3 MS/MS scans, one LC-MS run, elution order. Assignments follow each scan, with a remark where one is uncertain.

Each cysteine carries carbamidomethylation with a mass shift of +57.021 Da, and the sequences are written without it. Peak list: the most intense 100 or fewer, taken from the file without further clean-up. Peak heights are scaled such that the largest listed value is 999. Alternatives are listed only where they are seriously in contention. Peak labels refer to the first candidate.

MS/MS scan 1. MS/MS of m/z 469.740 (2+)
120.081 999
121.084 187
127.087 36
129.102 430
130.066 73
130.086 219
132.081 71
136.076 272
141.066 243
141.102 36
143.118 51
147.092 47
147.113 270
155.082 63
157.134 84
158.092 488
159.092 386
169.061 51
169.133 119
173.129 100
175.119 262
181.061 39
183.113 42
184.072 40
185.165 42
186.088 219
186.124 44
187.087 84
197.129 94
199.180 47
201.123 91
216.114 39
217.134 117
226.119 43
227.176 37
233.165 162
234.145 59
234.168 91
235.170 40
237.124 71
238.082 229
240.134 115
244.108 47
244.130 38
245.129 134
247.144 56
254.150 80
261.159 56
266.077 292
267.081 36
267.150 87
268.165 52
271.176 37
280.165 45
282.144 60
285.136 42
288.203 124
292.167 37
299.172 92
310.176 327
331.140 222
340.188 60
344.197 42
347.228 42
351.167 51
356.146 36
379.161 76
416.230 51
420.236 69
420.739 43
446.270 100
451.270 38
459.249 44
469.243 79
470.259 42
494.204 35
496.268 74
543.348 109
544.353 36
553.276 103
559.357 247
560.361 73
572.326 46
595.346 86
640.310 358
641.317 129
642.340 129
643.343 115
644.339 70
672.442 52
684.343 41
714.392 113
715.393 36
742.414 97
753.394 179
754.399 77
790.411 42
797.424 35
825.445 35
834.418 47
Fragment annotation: 147.113 is y1, 310.176 is y2, 553.276 is y4, 640.310 is y5, 753.394 is y6, 186.088 is b2, 299.172 is b3, 129.102 is y1-H2O, 130.086 is y1-NH3, 292.167 is y2-H2O, 169.061 is b2-NH3, 282.144 is b3-NH3, 158.092 is a2, 271.176 is a3, 331.140 is SGW internal, 494.204 is SGWY internal, 136.076 is Y immonium, 159.092 is W immonium, 641.317 is y5 M+1, 754.399 is y6 M+1
Sequence: NAISGWYK [75%]; something else [25%]

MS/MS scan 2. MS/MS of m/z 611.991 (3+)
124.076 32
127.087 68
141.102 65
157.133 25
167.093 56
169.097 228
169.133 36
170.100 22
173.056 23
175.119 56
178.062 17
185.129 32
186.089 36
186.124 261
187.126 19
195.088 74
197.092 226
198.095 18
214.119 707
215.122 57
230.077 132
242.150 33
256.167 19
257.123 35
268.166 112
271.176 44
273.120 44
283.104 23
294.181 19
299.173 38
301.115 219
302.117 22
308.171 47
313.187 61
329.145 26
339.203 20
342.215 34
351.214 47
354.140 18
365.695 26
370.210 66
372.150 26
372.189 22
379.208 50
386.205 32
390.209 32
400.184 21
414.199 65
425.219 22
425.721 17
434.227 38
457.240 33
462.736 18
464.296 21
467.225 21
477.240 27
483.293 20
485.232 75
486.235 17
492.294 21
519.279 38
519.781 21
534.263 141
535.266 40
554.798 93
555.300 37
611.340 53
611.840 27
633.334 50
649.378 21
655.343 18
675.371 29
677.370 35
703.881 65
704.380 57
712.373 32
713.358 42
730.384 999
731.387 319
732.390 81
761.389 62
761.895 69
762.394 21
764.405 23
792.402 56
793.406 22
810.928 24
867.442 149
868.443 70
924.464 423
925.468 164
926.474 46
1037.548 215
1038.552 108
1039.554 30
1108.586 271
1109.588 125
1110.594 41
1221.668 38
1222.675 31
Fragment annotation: 175.119 is y1, 924.464 is y8, 462.736 is y8^2, 1037.548 is y9, 519.279 is y9^2, 1108.586 is y10, 554.798 is y10^2, 414.199 is b5, 655.343 is b8, 519.781 is y9^2 M+1, 555.300 is y10^2 M+1, 925.468 is y8 M+1, 926.474 is y8 M+2, 1038.552 is y9 M+1, 1039.554 is y9 M+2, 1109.588 is y10 M+1, 1110.594 is y10 M+2
Sequence: SSAPAVAAAALPSTTYTVR [55%]; something else [45%]

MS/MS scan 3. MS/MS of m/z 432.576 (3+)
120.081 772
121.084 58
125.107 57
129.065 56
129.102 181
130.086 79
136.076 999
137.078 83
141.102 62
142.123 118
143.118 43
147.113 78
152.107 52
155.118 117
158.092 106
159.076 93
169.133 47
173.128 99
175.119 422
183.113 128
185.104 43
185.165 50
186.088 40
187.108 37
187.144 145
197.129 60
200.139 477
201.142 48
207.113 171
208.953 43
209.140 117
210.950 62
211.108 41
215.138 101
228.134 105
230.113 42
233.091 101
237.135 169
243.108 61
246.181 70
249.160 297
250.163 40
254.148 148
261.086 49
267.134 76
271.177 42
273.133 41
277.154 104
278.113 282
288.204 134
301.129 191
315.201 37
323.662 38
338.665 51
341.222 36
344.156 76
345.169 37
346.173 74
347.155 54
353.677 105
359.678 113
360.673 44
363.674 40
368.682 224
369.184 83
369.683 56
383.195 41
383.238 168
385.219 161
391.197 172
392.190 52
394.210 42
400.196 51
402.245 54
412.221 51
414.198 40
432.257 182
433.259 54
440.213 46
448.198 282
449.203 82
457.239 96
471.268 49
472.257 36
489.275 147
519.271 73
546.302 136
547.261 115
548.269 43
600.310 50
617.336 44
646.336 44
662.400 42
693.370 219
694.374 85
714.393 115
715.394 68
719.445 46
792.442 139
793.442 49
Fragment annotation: 147.113 is y1, 246.181 is y2, 383.238 is y3, 546.302 is y4, 693.370 is y5, 792.442 is y6, 277.154 is b2, 391.197 is b3, 129.102 is y1-H2O, 130.086 is y1-NH3, 249.160 is a2, 400.196 is YHV internal, 448.198 is FYH internal, 547.261 is VFYH internal, 120.081 is F immonium, 136.076 is Y immonium, 121.084 is F immonium M+1, 137.078 is Y immonium M+1, 250.163 is a2 M+1, 449.203 is FYH internal M+1, 548.269 is VFYH internal M+1, 694.374 is y5 M+1, 793.442 is y6 M+1
Sequence: LYNIVFYHVK [98%]

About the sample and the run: The proteins were cleaved with trypsin. For these measurements the instrument was Q Exactive and fragmentation was done by HCD.